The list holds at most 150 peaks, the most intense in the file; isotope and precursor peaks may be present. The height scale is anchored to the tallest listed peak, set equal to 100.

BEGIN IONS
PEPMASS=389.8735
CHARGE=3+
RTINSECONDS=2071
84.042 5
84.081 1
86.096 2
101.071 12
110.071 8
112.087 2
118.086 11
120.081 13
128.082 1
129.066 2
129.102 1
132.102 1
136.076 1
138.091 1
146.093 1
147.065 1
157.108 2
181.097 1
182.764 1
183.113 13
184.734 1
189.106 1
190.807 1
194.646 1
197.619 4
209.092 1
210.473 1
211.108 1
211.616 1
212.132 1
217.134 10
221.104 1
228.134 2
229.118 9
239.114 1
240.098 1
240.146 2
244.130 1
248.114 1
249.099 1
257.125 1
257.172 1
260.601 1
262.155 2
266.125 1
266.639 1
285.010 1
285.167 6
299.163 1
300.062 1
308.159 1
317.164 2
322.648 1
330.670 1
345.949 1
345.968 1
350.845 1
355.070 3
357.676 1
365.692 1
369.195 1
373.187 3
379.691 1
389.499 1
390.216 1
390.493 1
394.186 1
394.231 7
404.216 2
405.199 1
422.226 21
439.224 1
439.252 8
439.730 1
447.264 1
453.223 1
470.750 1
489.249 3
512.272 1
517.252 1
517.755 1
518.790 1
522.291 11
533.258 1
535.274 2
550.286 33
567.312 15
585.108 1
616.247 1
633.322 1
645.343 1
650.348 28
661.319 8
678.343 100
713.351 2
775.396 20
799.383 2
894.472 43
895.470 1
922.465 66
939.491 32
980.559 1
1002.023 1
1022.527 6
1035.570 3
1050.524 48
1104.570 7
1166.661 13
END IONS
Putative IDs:
  RQHQQPFQV, probability 99%
Elemental formula: C51H78N18O14
Precursor mass error: +3.6 ppm
Intensity explained: 73%
Cleavages seen: 7 of 8
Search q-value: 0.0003
Species: Homo sapiens
Neutral mass: 1166.599 Da
Identified fragments: 118.086: y1+, 285.167: b2+, 422.226: b3+, 211.616: b3++, 550.286: b4+, 678.343: b5+, 775.396: b6+, 922.465: b7+, 1050.524: b8+, 228.134: y2-H2O+, 229.118: y2-NH3+, 404.216: b3-H2O+, 405.199: b3-NH3+, 533.258: b4-NH3+, 266.639: b4-H2O++, 661.319: b5-NH3+, 330.670: b5-H2O++, 379.691: b6-NH3++, 453.223: b7-NH3++, 517.252: b8-NH3++, 257.172: a2+, 394.231: a3+, 522.291: a4+, 650.348: a5+, 894.472: a7+, 1022.527: a8+, 257.125: int QQ, 266.125: int QH, 373.187: int QPF, 394.186: int QHQ, 101.071: imm Q, 110.071: imm H, 112.087: imm R-NH3, 120.081: imm F, 895.470: a7+ isotope

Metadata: Taxonomy: Homo sapiens. Recorded for this sample: run type: fraction series; strain: SK-N-MC expressing HLA-A*02:01; material: cells; health: Ewing sarcoma; treatment: untreated; extract: HLA class I peptides (bb7.2 immunoprecipitation); fraction: 6. Digestion: none; peptides measured without protease treatment. These spectra were measured on Orbitrap Fusion.